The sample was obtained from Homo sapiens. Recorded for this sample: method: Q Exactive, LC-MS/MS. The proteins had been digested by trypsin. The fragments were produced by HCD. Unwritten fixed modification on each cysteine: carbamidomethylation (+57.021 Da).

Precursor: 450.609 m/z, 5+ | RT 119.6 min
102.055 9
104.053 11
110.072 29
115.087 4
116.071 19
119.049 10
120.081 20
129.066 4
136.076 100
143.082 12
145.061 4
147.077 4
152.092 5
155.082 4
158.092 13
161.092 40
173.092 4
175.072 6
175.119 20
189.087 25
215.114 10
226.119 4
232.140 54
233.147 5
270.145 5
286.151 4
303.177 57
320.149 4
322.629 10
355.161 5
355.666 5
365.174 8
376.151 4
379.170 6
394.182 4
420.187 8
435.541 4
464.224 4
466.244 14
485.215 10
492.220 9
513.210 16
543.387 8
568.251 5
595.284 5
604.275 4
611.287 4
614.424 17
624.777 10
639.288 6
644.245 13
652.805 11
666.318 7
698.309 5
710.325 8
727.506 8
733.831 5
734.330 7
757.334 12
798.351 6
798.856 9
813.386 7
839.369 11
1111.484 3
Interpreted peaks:
- 175.119: y1
- 232.140: y2
- 303.177: y3
- 152.092: y3++
- 466.244: y4
- 595.284: y5
- 666.318: y6
- 813.386: y7
- 604.275: y11++
- 652.805: y12++
- 435.541: y12+++
- 189.087: b2
- 158.092: y1-NH3
- 215.114: y2-NH3
- 286.151: y3-NH3
- 161.092: a2
- 129.066: int. GA
- 155.082: int. PG
- 226.119: int. PGA
- 355.161: int. PGAE
- 376.151: int. PYD
- 485.215: int. AEHF
- 492.220: int. PGAEH
- 513.210: int. PYDH
- 639.288: int. PGAEHF
- 644.245: int. PYDHM
- 757.334: int. PYDHML
- 102.055: Imm-E
- 104.053: Imm-M
- 110.072: Imm-H
- 120.081: Imm-F
- 136.076: Imm-Y
Best hit: TSPYDHMLPGAEHFAEYAGR
Conf.: 99%
PTMs: none
Chemical formula: C100H141N27O31S
Calculated monoisotopic mass: 2248.0008 Da
Organism: Homo sapiens
Measured neutral mass: 2248.009 Da